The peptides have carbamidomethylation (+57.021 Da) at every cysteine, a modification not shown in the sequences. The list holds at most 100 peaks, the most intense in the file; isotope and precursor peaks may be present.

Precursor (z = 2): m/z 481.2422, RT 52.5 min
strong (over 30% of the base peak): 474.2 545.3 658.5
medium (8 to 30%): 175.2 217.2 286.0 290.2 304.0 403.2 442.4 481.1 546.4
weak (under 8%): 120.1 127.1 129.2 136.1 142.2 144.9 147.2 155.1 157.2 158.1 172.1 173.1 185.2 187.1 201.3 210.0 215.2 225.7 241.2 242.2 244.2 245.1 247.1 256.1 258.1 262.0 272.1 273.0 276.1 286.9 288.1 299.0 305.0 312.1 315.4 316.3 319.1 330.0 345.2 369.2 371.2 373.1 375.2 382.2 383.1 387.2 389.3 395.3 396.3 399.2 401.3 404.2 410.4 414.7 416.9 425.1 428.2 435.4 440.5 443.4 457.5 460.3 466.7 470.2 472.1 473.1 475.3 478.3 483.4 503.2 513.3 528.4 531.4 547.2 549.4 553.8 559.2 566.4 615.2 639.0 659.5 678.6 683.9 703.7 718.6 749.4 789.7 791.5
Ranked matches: {"GDMLAAIDR": "confident"}
Modifications: none | Chemical formula: C39H68N12O14S | Precursor mass error: -0.0 ppm | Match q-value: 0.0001 | Observed mass: 960.470 Da | Order not shown by the fragments: G1-D2
Marked peaks: 155.1: b2-H2O, 157.2: y1-H2O, 173.1: b2, 175.2: y1, 276.1: a3, 286.0: b3-H2O, 290.2: y2, 304.0: b3, 399.2: b4-H2O, 403.2: y3, 404.2: y3 isotope, 470.2: b5-H2O, 474.2: y4, 475.3: y4 isotope, 545.3: y5, 546.4: y5 isotope, 658.5: y6, 659.5: y6 isotope

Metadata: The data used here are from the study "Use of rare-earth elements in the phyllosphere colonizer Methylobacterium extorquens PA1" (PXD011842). The sample originates from Methylorubrum extorquens PA1. Sample conditions: strain: PA1; material: bacterial cells; setting: in planta (Arabidopsis thaliana phyllosphere). Protease: trypsin. Instrument = Orbitrap Fusion; fragmentation = HCD. Expect fragment mass errors of up to 0.5 m/z.